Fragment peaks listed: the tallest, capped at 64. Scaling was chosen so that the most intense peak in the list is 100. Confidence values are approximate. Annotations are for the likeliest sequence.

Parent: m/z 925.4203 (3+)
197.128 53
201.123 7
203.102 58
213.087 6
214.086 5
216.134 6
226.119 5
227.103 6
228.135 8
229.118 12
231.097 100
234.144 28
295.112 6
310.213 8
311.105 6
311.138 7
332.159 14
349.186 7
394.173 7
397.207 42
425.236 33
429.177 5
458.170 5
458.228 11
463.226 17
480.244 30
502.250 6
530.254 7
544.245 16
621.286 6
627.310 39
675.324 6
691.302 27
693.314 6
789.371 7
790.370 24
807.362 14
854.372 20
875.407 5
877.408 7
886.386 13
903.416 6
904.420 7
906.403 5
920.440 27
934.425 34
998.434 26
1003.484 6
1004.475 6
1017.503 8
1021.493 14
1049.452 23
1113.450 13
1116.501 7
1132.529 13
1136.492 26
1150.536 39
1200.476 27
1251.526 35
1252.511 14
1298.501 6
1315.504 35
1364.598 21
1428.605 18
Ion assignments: 234.14 = y2 +SK; 397.21 = y3 +Y; 544.25 = y4 +M[+15.9949]; 691.30 = y5 +F; 854.37 = y6 +Y; 998.43 = y8 +GS; 1113.45 = y9 +D; 1200.48 = y10 +S; 1315.50 = y11 +D; 1428.61 = y12 +L; 231.10 = b2 +TE; 458.23 = b4 +LN; 621.29 = b5 +Y; 920.44 = b7 +K[+57.0215]N; 1021.49 = b8 +T; 1150.54 = b9 +E; 216.13 = y2-H2O; 480.24 = y4-CH4SO; 627.31 = y5-CH4SO; 790.37 = y6-CH4SO; 877.41 = y7-CH4SO; 934.43 = y8-CH4SO; 1049.45 = y9-CH4SO; 1136.49 = y10-CH4SO; 1298.50 = y11-NH3; 1364.60 = y12-CH4SO; 213.09 = b2-H2O; 789.37 = b6-NH3; 903.42 = b7-NH3; 1003.48 = b8-H2O; 1004.48 = b8-NH3; 502.25 = b8-H2O 2+; 1132.53 = b9-H2O; 203.10 = a2; 197.13 = internal PV; 201.12 = internal LD-CO; 227.10 = internal EP; 228.14 = internal LN; 229.12 = internal LD; 295.11 = internal FM[+15.9949]; 310.21 = internal PVL; 311.11 = internal M[+15.9949]Y; 311.14 = internal YF; 349.19 = internal YK[+57.0215]; 425.24 = internal PVLD; 458.17 = internal YFM[+15.9949]; 463.23 = internal NYK[+57.0215]; 530.25 = internal K[+57.0215]NTE
Peptide matches:
1) TELNYK[+57.0215]NTEPVLDSDGSYFM[+15.9949]YSK (0.75)
Precursor neutral mass: 2773.239 Da

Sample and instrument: The sample was prepared from Homo sapiens. Recorded for this sample: strain: MCF-7; material: nuclear extract; extract: immunoprecipitate. Digestion of the proteins employed trypsin. Acquired on Q Exactive with HCD.